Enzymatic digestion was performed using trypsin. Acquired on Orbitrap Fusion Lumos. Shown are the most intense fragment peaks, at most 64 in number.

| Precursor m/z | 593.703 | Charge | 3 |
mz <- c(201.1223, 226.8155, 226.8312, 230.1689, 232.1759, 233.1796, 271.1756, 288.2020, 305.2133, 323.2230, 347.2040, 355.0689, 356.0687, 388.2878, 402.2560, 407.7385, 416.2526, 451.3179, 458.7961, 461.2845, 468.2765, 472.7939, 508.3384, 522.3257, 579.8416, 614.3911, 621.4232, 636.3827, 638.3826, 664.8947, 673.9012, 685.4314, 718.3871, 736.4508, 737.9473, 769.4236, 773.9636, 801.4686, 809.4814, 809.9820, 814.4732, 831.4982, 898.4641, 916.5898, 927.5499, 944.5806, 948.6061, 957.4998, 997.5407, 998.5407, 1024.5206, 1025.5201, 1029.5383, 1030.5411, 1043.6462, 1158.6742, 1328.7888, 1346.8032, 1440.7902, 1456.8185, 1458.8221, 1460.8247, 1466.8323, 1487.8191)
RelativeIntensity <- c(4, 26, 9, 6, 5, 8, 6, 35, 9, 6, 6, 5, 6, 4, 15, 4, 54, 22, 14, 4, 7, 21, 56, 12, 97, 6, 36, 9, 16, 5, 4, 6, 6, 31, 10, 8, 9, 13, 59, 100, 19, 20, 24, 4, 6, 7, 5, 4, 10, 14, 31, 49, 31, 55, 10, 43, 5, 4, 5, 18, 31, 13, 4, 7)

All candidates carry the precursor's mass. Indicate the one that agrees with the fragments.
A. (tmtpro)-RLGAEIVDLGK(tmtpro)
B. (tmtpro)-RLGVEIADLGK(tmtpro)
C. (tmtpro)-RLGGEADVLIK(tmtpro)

A: (tmtpro)-RLGAEIVDLGK(tmtpro). Matched fragment ions of the b and y series: 16 for A, 11 for B and 3 for C.

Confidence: very high
Fragment assignments:
ion	m/z
whole tag	305.21
b5-NH3++	407.74
b5++	416.25
y1	451.32
b6++	472.79
y2	508.34
b7++	522.33
b8++	579.84
b3-NH3	614.39
y3	621.42
b9++	636.38
b10++	664.89
b4-NH3	685.43
y4	736.45
b5-NH3	814.47
b5	831.50
a6	916.59
b6-NH3	927.55
b6	944.58
y6	948.61
b7	1043.65
b8	1158.67
b10	1328.79